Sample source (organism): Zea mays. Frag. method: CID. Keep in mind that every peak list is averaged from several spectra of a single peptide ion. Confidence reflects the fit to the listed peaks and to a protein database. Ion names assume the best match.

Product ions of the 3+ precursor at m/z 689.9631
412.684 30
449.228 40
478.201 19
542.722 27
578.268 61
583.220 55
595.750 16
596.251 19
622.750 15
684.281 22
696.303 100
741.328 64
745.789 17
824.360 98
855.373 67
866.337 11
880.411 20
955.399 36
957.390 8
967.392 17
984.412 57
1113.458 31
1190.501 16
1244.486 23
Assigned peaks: 449.228: y_4, 578.268: y_5 +E, 741.328: y_6 +Y, 855.373: y_7 +N, 984.412: y_8 +E, 1113.458: y_9 +E, 1244.486: y_10 +M, 622.750: y_10++, 583.220: b_5, 696.303: b_6 +I, 824.360: b_7 +Q, 412.684: b_7++, 955.399: b_8 +M, 478.201: b_8++, 542.722: b_9++ +E, 745.789: b_12++ +ENY, 967.392: y_8-NH3, 684.281: precursor-NH3+++
ID: MAHNEIQMEENYETNSK, probability 99%
Modified residues: none; Calculated mass: 2066.8674 Da; Residues the ladder does not order: M1-E5, T14-K17